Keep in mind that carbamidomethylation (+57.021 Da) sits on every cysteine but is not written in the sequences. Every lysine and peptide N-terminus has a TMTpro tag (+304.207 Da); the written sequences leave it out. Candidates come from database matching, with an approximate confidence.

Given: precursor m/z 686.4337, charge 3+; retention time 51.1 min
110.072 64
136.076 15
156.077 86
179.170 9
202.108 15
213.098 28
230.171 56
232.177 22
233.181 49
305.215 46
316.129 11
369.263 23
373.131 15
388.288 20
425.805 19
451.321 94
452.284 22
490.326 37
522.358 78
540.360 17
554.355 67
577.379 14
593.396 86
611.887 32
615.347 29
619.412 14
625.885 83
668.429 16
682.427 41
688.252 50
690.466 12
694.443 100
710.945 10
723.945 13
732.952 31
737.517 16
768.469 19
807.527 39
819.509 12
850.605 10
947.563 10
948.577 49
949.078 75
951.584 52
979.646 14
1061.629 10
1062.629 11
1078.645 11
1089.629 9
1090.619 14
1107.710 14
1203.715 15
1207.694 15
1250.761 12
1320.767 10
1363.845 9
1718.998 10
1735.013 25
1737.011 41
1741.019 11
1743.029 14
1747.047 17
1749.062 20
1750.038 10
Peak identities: y1+ +K at 451.321, y2+ +A at 522.358, y3+ +A at 593.396, y4+ +T at 694.443, y5+ +L at 807.527, y7+ +QE[Methyl] at 1078.645, y8+ +E at 1207.694, y9+ +I at 1320.767, b1+ +K at 737.517, b1++ at 369.263, b2+ +I at 850.605, b2++ at 425.805, b3+ +E at 979.646, b3++ at 490.326, b4+ +Q at 1107.710, b4++ at 554.355, b5+ +E[Methyl] at 1250.761, b5++ at 625.885, b6+ +L at 1363.845, b6++ at 682.427, b7++ +T at 732.952, b8++ +A at 768.469, b7-H2O++ at 723.945, cleaved tag at 305.215
Putative peptide: KIEQE[Methyl]LTAAK
Probability correct: 0.90
Modifications: methylation on E5
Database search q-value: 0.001
Stretches of unproven order: none

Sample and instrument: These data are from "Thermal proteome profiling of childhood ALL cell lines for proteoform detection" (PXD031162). This sample is of Homo sapiens origin. Sample conditions: material: cells; health: childhood B cell precursor acute lymphoblastic leukemia; extract: soluble protein after heat treatment; fraction: 55. The digestion used trypsin. Instrument = Q Exactive HF; fragmentation = HCD.